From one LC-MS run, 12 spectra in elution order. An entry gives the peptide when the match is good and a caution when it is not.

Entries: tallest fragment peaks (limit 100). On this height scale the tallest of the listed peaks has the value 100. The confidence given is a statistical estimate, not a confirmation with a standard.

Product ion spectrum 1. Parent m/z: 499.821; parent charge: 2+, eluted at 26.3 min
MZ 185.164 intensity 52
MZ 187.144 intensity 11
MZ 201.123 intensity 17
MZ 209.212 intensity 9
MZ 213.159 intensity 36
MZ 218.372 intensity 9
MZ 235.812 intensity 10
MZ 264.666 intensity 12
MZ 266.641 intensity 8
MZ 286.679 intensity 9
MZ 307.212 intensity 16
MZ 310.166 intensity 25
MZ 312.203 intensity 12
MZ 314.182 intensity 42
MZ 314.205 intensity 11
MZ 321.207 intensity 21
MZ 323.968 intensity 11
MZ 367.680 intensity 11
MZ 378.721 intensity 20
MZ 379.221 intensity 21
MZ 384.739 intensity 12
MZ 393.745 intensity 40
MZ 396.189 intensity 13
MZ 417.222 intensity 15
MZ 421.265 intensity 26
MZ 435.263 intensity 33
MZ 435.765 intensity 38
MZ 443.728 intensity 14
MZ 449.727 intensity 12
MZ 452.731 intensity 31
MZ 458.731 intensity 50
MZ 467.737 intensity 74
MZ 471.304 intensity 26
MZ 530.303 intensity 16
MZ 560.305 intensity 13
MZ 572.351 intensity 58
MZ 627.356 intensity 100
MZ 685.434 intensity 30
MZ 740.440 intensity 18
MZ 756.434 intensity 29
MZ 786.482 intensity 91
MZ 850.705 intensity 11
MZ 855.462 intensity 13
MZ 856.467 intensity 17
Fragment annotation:
471.304 → y4
572.351 → y5
286.679 → y5++
685.434 → y6
786.482 → y7
393.745 → y7++
213.159 → b2
314.205 → b3
384.739 → y7-H2O++
185.164 → a2
Putative peptide: LVTLTAKPR (0.99)

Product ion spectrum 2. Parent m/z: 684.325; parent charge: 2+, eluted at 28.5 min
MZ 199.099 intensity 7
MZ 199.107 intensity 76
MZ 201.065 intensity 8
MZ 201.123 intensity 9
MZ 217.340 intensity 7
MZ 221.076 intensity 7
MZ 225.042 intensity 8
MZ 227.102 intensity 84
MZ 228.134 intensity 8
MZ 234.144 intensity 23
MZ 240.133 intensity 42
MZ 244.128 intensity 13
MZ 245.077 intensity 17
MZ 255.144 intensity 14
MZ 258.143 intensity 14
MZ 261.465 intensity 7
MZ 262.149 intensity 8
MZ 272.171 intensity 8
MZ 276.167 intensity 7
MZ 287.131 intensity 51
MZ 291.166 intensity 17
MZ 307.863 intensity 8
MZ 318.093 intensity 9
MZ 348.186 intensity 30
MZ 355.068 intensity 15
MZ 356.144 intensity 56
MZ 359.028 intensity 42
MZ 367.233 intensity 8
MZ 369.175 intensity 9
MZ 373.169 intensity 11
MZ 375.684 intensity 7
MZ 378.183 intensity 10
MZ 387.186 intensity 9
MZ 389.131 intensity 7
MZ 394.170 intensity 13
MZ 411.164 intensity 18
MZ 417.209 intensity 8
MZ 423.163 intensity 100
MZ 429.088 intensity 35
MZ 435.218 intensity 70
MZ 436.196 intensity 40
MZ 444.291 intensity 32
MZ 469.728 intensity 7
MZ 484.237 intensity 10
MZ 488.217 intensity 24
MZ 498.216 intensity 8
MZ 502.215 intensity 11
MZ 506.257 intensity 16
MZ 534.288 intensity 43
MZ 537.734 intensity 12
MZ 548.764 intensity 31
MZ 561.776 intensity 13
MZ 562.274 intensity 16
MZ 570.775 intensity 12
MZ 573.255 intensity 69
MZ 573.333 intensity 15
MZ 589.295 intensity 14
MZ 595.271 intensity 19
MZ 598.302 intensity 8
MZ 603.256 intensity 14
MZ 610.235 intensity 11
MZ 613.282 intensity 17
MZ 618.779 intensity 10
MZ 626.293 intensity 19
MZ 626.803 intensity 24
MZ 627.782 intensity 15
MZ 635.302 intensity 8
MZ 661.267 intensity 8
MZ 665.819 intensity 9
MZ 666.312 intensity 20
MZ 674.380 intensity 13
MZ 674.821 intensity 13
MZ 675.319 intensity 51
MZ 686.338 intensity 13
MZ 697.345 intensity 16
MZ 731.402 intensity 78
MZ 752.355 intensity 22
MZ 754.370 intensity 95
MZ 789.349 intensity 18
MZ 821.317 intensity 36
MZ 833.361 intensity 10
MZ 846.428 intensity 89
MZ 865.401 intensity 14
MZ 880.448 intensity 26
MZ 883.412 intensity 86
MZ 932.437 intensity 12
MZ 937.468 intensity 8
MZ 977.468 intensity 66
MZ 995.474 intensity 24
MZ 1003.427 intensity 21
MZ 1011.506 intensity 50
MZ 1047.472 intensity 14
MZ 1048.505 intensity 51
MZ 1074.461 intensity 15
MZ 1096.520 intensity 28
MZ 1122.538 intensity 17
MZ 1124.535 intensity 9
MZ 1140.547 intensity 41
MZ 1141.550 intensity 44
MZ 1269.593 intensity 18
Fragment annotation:
589.295 → y5
752.355 → y6
880.448 → y7
995.474 → y8
1096.520 → y9
548.764 → y9++
598.302 → y10++
626.803 → y11++
373.169 → b4
618.779 → b11++
977.468 → y8-H2O
1047.472 → b9-NH3
244.128 → a3
675.319 → precursor-H2O++
Putative peptide: DGVTDKYERGDI (0.90)

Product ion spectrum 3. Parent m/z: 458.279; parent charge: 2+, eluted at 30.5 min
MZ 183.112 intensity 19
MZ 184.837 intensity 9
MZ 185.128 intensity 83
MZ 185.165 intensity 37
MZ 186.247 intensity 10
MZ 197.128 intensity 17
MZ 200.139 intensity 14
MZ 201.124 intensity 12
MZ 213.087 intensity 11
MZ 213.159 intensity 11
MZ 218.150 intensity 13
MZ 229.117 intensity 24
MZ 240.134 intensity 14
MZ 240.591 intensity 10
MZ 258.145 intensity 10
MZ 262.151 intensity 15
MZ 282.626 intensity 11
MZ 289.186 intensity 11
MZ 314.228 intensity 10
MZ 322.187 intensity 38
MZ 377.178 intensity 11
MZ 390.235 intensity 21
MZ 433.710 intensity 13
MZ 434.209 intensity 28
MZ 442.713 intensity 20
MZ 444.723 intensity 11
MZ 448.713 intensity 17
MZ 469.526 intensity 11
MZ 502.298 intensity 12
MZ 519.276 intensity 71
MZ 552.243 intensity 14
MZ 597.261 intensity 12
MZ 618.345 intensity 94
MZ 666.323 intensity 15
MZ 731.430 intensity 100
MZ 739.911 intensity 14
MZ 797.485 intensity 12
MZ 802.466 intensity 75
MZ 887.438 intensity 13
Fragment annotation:
218.150 → y2
289.186 → y3
390.235 → y4
519.276 → y5
618.345 → y6
731.430 → y7
802.466 → y8
185.128 → b2
200.139 → y2-H2O
201.124 → y2-NH3
185.165 → int IV-CO
213.159 → int IV
229.117 → int VE
Putative peptide: LAIVETAAK (0.99)

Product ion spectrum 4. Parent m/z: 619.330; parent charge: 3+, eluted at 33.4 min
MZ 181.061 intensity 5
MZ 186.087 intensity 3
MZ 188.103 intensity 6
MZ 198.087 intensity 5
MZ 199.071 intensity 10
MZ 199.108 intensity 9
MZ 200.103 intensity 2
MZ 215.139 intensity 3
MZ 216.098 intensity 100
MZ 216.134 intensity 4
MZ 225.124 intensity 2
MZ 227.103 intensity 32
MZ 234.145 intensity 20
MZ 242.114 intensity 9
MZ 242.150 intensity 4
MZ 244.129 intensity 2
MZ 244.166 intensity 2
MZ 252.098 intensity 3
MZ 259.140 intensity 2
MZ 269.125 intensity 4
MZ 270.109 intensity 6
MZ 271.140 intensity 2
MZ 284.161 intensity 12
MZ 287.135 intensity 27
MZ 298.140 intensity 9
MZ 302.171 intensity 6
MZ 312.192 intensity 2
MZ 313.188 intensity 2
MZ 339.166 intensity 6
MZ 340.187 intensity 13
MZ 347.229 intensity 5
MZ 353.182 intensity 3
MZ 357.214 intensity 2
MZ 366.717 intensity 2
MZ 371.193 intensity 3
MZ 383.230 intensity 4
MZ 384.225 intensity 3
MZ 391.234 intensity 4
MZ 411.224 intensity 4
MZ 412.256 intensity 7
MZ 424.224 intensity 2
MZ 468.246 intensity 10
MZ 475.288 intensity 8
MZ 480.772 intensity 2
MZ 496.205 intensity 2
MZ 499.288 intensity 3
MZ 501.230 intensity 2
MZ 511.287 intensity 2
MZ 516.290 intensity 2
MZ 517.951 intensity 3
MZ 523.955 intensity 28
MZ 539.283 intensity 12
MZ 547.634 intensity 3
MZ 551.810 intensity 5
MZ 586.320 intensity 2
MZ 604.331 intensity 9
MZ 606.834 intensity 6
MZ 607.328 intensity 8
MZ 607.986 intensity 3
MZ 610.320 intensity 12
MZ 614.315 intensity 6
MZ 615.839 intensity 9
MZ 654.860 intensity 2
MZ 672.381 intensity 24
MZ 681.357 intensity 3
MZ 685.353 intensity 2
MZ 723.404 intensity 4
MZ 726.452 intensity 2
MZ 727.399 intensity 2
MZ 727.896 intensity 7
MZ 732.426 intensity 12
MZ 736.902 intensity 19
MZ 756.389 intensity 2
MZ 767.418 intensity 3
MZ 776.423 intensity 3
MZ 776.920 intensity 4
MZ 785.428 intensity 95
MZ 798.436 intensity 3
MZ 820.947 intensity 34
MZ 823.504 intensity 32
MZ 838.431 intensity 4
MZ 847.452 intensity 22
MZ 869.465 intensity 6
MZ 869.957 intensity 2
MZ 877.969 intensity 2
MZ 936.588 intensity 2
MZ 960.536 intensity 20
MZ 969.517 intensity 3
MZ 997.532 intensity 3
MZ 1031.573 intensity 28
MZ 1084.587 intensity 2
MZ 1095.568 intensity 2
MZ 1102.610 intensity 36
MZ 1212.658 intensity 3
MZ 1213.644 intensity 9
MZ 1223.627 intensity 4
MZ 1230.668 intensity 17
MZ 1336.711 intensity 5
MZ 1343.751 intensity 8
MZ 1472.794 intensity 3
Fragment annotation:
234.145 → y2
347.229 → y3
475.288 → y5
604.331 → y6
732.426 → y7
366.717 → y7++
847.452 → y8
960.536 → y9
480.772 → y9++
1031.573 → y10
516.290 → y10++
1102.610 → y11
551.810 → y11++
1230.668 → y12
615.839 → y12++
1343.751 → y13
672.381 → y13++
1472.794 → y14
736.902 → y14++
785.428 → y15++
523.955 → y15+++
820.947 → y16++
547.634 → y16+++
877.969 → y17++
216.098 → b2
287.135 → b3
216.134 → y2-H2O
586.320 → y6-H2O
1212.658 → y12-H2O
1213.644 → y12-NH3
606.834 → y12-H2O++
607.328 → y12-NH3++
727.896 → y14-H2O++
776.423 → y15-H2O++
776.920 → y15-NH3++
198.087 → b2-H2O
199.071 → b2-NH3
269.125 → b3-H2O
270.109 → b3-NH3
496.205 → b5-NH3
188.103 → a2
259.140 → a3
186.087 → int NA
199.108 → int PE-CO
200.103 → int QA
227.103 → int PE
242.150 → int IQ
244.129 → int DK
271.140 → int QAA
298.140 → int APE
313.188 → int IQA
340.187 → int PEI
353.182 → int EIQ-H2O
357.214 → int IDK
371.193 → int EIQ
384.225 → int IQAA
411.224 → int APEI
468.246 → int PEIQ
539.283 → int PEIQA
610.320 → int PEIQAA
Putative peptide: TNAPEIQAAIDKEGAISK (0.99)

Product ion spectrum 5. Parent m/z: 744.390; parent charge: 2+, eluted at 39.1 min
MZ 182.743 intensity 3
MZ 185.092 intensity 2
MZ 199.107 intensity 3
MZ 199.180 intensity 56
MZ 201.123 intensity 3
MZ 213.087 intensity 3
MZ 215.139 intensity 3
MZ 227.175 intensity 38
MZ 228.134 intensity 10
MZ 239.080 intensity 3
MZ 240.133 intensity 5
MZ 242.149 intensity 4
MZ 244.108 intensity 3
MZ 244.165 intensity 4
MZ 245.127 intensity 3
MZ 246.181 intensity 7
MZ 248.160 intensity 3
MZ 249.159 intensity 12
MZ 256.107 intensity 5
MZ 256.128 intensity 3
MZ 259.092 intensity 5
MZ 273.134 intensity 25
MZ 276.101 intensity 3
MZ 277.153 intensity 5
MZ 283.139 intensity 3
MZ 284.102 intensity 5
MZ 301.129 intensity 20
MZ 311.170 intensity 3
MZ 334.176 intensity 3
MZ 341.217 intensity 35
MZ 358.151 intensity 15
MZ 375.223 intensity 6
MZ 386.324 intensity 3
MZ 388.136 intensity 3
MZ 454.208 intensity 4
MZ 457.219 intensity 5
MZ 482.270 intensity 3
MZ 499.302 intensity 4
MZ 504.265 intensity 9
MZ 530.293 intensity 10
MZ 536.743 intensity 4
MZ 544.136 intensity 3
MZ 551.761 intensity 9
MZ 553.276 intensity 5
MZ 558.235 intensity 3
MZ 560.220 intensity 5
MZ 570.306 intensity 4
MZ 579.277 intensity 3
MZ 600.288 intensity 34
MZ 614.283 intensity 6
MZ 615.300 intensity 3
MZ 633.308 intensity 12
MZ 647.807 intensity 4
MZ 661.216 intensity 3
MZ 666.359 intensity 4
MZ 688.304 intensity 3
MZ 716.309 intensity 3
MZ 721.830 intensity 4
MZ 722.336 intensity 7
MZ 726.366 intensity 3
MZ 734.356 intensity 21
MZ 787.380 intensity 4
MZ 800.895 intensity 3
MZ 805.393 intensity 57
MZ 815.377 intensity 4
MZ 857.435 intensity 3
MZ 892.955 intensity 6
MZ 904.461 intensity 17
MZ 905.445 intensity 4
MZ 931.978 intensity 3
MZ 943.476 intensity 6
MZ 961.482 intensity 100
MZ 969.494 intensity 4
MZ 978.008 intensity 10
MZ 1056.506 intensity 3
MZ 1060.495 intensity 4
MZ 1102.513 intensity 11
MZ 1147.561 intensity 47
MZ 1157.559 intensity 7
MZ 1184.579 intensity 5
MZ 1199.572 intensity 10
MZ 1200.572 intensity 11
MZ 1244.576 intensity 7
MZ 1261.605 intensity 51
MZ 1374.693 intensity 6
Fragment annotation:
246.181 → y2
375.223 → y3
504.265 → y4
633.308 → y5
734.356 → y6
805.393 → y7
904.461 → y8
961.482 → y9
1147.561 → y10
1261.605 → y11
1374.693 → y12
227.175 → b2
341.217 → b3
615.300 → y5-H2O
787.380 → y7-H2O
943.476 → y9-H2O
1244.576 → y11-NH3
666.359 → b6-NH3
199.180 → a2
228.134 → int IN
244.108 → int WG
259.092 → int EE
273.134 → int NW-CO
301.129 → int NW
358.151 → int NWG
388.136 → int EEE
457.219 → int NWGV
Putative peptide: IINWGVATEEEVK (0.99)

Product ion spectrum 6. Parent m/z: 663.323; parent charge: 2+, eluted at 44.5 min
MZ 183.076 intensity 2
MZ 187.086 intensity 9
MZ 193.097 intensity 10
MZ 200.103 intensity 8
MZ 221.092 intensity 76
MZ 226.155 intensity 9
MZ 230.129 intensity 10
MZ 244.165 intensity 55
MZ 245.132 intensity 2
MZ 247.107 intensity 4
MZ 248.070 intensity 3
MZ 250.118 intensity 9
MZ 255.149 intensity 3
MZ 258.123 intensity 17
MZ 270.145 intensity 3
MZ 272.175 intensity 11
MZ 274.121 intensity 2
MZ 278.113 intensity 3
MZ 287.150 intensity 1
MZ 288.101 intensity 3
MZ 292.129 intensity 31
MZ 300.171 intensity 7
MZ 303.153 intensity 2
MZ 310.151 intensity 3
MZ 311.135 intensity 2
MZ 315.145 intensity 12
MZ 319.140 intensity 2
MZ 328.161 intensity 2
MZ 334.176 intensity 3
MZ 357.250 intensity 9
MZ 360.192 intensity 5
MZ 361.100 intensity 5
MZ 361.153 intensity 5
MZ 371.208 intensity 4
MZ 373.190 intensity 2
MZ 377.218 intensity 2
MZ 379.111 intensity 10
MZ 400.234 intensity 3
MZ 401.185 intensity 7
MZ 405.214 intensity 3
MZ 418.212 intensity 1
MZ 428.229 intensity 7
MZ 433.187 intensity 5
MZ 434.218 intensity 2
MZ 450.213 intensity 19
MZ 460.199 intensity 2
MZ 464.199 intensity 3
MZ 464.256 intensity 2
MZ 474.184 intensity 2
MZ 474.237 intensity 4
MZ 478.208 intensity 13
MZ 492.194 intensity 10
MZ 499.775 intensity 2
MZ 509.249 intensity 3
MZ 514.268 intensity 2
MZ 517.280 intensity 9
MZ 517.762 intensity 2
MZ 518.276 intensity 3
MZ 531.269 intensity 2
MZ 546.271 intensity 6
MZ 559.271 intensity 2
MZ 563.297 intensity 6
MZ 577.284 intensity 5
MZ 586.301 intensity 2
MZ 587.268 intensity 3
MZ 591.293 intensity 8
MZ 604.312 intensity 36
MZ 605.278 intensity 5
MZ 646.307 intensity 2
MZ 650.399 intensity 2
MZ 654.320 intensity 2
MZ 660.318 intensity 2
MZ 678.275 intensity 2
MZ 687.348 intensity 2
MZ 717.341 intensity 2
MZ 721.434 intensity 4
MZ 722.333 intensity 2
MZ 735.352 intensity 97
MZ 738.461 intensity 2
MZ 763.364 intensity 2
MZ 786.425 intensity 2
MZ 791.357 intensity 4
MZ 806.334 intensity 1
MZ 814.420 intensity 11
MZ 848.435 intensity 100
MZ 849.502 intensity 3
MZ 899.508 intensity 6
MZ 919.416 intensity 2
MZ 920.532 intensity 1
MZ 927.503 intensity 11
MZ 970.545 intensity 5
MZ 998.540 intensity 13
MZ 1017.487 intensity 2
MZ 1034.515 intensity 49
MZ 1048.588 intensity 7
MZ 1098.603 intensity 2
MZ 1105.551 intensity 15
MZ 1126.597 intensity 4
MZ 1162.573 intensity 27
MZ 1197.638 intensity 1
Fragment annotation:
244.165 → y2
357.250 → y3
517.280 → y4
604.312 → y5
735.352 → y6
848.435 → y7
1034.515 → y8
517.762 → y8++
1105.551 → y9
1162.573 → y10
221.092 → b2
292.129 → b3
478.208 → b4
591.293 → b5
722.333 → b6
226.155 → y2-H2O
586.301 → y5-H2O
717.341 → y6-H2O
1017.487 → y8-NH3
509.249 → y8-NH3++
274.121 → b3-H2O
460.199 → b4-H2O
791.357 → b7-H2O
193.097 → a2
450.213 → a4
563.297 → a5
654.320 → precursor-H2O++
230.129 → int AW-CO
245.132 → int LM
248.070 → int SC(cam)
258.123 → int AW
272.175 → int WL-CO
300.171 → int WL
315.145 → int GAW
361.100 → int MSC(cam)-H2O
361.153 → int SC(cam)L
371.208 → int AWL
379.111 → int MSC(cam)
428.229 → int GAWL
492.194 → int LMSC(cam)
Putative peptide: YGAWLMSC(cam)LPK (0.99)

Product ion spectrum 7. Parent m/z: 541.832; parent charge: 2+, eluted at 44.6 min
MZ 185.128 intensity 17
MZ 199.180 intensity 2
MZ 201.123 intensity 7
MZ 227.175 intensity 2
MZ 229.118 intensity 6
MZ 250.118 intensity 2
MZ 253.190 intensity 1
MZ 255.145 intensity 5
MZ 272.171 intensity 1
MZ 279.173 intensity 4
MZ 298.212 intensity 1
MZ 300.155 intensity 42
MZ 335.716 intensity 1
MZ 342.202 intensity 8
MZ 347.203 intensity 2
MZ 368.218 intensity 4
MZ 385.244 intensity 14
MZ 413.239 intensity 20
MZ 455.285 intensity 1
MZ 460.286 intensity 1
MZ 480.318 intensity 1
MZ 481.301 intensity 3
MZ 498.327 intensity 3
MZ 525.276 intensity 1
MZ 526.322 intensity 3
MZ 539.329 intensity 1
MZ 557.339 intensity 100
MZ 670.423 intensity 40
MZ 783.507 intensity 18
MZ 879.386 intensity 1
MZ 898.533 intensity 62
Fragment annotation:
347.203 → y3
460.286 → y4
557.339 → y5
279.173 → y5++
670.423 → y6
335.716 → y6++
783.507 → y7
898.533 → y8
185.128 → b2
300.155 → b3
413.239 → b4
526.322 → b5
539.329 → y5-H2O
385.244 → a4
498.327 → a5
199.180 → int IL-CO
201.123 → int LD-CO
227.175 → int IL
229.118 → int LD
342.202 → int LDI
455.285 → int LDIL
Putative peptide: ALDILPLTAR (0.99)

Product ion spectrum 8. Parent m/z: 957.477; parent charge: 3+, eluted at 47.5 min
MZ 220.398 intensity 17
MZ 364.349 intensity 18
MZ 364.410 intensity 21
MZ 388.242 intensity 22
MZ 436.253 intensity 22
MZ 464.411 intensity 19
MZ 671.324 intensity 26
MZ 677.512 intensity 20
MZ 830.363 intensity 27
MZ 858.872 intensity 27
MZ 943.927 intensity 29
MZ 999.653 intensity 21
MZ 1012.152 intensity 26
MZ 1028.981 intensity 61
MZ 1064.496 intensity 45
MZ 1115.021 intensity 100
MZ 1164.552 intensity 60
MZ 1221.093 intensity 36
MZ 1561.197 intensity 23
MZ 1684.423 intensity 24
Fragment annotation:
388.242 → y3
830.363 → y16++
858.872 → y17++
943.927 → y19++
1028.981 → y21++
1064.496 → y22++
1115.021 → y23++
1164.552 → y24++
1221.093 → y25++
671.324 → y6-H2O
Putative peptide: ASVATLVTAGLGLGGIPEEDGTGDGEDGRR (0.90)

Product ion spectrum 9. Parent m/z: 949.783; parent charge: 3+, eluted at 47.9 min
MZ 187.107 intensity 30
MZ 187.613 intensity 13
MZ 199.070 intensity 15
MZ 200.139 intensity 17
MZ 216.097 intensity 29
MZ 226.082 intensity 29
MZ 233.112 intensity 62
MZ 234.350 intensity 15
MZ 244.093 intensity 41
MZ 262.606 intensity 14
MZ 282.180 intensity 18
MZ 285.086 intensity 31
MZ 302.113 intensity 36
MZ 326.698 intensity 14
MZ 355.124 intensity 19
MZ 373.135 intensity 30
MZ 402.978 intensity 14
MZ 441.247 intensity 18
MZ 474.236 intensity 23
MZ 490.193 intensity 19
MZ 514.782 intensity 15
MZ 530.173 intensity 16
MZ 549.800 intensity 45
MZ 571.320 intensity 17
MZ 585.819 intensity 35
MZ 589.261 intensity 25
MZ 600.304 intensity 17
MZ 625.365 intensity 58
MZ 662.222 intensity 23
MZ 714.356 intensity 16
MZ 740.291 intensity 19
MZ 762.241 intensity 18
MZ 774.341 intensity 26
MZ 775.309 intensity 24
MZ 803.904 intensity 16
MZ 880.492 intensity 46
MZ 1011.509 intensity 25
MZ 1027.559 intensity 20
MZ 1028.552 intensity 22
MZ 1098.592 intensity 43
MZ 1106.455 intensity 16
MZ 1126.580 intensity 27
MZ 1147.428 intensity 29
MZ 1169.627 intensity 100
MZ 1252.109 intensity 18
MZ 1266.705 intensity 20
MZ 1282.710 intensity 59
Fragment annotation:
233.112 → y2
625.365 → b6
880.492 → b9
1027.559 → b10
1098.592 → b11
549.800 → b11++
1169.627 → b12
1282.710 → b13
282.180 → int PAI
355.124 → int ENE-H2O
373.135 → int ENE
474.236 → int PSAFA
Putative peptide: KPAISQPSAFAALSTDDENIENEWDV (0.90)

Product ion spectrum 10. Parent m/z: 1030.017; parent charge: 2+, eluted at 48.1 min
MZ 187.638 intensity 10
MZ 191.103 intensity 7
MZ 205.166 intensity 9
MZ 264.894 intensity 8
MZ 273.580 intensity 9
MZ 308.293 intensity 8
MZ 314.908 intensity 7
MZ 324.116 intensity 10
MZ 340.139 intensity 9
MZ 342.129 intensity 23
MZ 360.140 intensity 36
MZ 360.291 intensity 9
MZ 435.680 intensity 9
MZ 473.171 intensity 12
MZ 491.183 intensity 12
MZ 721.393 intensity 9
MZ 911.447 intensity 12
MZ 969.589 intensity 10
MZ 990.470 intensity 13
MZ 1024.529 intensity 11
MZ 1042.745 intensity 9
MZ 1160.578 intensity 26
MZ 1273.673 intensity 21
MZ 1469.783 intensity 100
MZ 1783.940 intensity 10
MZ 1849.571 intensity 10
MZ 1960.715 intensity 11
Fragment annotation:
990.470 → y9
1160.578 → y11
1273.673 → y12
1469.783 → y14
360.140 → b3
491.183 → b4
342.129 → b3-H2O
473.171 → b4-H2O
Putative peptide: ETEMVPVIGIDNSDLLGEK (0.90)

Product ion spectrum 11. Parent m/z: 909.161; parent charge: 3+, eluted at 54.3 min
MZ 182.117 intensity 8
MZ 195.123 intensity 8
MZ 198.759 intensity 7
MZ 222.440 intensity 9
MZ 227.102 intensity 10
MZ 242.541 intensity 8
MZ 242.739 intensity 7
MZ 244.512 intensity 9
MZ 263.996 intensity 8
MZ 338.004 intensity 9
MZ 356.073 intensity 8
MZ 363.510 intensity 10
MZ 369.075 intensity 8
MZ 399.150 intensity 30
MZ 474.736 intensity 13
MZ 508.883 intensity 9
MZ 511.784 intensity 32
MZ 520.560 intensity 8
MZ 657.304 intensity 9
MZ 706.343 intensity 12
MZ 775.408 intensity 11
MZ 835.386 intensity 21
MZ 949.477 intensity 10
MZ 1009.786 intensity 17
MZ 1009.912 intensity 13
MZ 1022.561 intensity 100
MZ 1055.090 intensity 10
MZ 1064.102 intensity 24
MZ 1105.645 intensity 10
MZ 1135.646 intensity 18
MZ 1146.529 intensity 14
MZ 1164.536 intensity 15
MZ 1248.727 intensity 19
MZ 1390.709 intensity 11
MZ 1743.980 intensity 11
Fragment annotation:
1022.561 → y9
511.784 → y9++
1135.646 → y10
1248.727 → y11
1064.102 → y19++
1055.090 → y19-H2O++
399.150 → int PEGD
Putative peptide: SLPEGDPPIEIESLIIPAVQELHTK (0.60)

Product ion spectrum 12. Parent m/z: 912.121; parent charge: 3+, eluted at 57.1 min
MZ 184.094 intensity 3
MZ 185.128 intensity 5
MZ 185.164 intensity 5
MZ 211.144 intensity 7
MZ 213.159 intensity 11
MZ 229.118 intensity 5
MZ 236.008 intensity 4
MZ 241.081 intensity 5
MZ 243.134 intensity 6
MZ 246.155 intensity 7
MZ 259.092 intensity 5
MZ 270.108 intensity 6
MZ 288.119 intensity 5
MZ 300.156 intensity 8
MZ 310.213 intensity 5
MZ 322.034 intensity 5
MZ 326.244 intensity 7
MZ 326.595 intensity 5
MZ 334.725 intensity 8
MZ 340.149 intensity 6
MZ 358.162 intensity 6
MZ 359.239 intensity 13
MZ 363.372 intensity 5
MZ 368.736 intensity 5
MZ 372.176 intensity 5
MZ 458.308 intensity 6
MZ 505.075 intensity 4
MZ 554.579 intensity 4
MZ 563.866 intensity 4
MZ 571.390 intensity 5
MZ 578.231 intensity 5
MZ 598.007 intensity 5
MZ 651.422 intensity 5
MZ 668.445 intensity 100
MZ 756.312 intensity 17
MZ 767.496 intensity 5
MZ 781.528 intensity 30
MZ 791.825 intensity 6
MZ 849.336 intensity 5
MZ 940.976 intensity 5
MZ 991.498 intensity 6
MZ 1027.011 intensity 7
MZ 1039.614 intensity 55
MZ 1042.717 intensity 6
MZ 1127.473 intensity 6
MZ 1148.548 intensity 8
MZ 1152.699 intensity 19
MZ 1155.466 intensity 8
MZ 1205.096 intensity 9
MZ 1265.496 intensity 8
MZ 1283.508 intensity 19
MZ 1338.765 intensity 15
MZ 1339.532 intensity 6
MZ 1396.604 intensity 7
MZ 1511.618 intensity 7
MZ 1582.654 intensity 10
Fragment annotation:
246.155 → y2
359.239 → y3
458.308 → y4
571.390 → y5
668.445 → y6
334.725 → y6++
781.528 → y7
1039.614 → y9
1152.699 → y10
1338.765 → y12
288.119 → b3
1283.508 → b11
1396.604 → b12
1511.618 → b13
756.312 → b13++
1582.654 → b14
791.825 → b14++
651.422 → y6-NH3
270.108 → b3-H2O
1265.496 → b11-H2O
185.128 → int AL
185.164 → int LV-CO
211.144 → int LP
213.159 → int LV
229.118 → int ID
241.081 → int EE-H2O
243.134 → int EI
259.092 → int EE
300.156 → int IDA
310.213 → int PLV
326.244 → int LVI
340.149 → int EID-H2O
358.162 → int EID
372.176 → int EEI
Putative peptide: ATDFDKMTDEEIDALEELPLVIAR (0.99)

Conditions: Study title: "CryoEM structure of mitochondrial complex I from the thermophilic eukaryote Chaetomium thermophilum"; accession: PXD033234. The sample was obtained from Thermochaetoides thermophila. Mitochondrial complex I was purified from the thermophilic fungus Chaetomium thermophilum for a cryo-EM structure study. A single proteomic run checks the protein composition of the purified complex. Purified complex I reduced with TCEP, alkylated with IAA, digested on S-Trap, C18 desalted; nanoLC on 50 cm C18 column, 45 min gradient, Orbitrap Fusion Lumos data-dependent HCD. The sample: material: purified mitochondrial complex I. Proteolytic enzyme: trypsin. Instrument: Orbitrap Fusion Lumos (fragmentation by HCD).